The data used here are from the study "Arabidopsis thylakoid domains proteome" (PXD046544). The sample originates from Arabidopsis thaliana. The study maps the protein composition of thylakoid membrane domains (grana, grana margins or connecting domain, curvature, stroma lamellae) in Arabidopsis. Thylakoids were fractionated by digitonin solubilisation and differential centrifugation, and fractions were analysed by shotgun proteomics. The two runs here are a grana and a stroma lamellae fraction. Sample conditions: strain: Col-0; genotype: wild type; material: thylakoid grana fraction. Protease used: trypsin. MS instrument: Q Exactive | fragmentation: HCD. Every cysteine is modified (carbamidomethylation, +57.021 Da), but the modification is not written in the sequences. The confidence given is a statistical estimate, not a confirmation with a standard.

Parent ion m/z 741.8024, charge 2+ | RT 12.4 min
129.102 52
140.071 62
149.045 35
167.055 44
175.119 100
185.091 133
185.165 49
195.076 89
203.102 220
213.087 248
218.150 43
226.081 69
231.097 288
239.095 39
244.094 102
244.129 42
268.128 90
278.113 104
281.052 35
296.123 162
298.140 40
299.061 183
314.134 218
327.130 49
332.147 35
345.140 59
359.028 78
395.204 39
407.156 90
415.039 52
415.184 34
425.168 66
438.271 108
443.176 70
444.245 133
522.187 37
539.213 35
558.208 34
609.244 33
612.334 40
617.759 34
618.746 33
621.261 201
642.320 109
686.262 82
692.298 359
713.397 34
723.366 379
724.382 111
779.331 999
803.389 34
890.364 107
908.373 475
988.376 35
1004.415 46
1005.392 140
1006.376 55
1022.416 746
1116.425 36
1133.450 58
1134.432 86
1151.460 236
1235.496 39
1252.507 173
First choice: ETTENESAN(-nh3)EGYR
Probability: 0.75
Also possible: none in contention
Precursor neutral mass: 1481.590 Da
Fragment matches: y1 at 175.119 | a2 at 203.102 | b2-H2O at 213.087 | int(EN-H2O) at 226.081 | b2 at 231.097 | int(EN) at 244.094 | b3-H2O at 314.134 | int(TEN-H2O) at 327.130 | b3 at 332.147 | int(TEN) at 345.140 | y3 at 395.204 | b4-H2O at 443.176 | b5-NH3 at 558.208 | y5 at 621.261 | b6-H2O at 686.262 | y6 at 692.298 | y7 at 779.331 | y8-H2O at 890.364 | y8 at 908.373 | y9-H2O at 1004.415 | y9-NH3 at 1005.392 | y9 at 1022.416 | y10-H2O at 1133.450 | y10-NH3 at 1134.432 | y10 at 1151.460 | y11 at 1252.507